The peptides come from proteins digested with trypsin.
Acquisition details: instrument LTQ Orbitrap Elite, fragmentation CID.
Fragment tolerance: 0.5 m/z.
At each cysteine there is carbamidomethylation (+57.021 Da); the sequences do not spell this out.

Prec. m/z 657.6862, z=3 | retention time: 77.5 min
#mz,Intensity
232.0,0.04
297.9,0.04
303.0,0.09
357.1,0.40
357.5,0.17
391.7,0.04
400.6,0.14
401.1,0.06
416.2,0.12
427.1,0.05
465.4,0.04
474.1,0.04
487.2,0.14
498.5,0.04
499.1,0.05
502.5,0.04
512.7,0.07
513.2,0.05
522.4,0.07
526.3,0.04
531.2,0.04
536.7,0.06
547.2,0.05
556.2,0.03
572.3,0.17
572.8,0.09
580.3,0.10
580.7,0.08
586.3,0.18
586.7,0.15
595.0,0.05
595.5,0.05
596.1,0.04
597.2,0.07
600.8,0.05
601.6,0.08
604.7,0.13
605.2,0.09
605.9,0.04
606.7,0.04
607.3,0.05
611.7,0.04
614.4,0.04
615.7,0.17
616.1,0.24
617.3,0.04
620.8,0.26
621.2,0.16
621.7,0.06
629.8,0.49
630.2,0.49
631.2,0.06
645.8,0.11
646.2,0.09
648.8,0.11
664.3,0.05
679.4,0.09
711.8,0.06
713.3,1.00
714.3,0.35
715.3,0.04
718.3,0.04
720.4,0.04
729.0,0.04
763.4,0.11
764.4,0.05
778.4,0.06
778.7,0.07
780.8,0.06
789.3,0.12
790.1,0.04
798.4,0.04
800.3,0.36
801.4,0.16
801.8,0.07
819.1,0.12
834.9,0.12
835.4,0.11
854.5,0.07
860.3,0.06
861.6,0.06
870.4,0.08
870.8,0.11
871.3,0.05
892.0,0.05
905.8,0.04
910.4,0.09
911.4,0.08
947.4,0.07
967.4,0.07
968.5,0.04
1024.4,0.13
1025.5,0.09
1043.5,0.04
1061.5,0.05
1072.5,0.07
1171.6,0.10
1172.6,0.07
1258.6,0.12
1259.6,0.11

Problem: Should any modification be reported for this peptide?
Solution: No reportable modification.

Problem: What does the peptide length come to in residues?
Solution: 20 residues in total.

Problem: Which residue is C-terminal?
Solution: R, that is, arginine.

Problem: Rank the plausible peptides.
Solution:
  IGAVHSVVFGGFSPEALAGR [0.99]

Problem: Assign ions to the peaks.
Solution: 713.3: y7, 630.2: b13²⁺, 357.1: y7²⁺, 800.3: y8, 714.3: y7 M+1, 620.8: b13-H2O²⁺, 616.1: y6, 586.3: b12²⁺, 801.4: y8 M+1, 400.6: y8²⁺, 487.2: y5, 604.7: y12²⁺, 1024.4: b11, 834.9: b17²⁺, 1258.6: b13, 416.2: y4, 870.8: b18²⁺, 763.4: b8, 1259.6: b13 M+1, 1171.6: b12, 303.0: y3, 646.2: b7-H2O or y13-NH3²⁺, 1025.5: b11 M+1, 910.4: b9, 512.7: b11²⁺, 947.4: y9, 967.4: b10, 1172.6: b12 M+1, 778.4: b16²⁺, 764.4: b8 M+1, 1061.5: y11, 664.3: b7, 547.2: b6-H2O, 531.2: y11²⁺, 968.5: b10 M+1, 232.0: y2, 617.3: y6 M+1

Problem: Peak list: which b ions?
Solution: b7, b8, b9, b10, b11, b12, b13, b16, b17 and b18.

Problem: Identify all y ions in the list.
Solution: y2, y3, y4, y5, y6, y7, y8, y9, y11 and y12.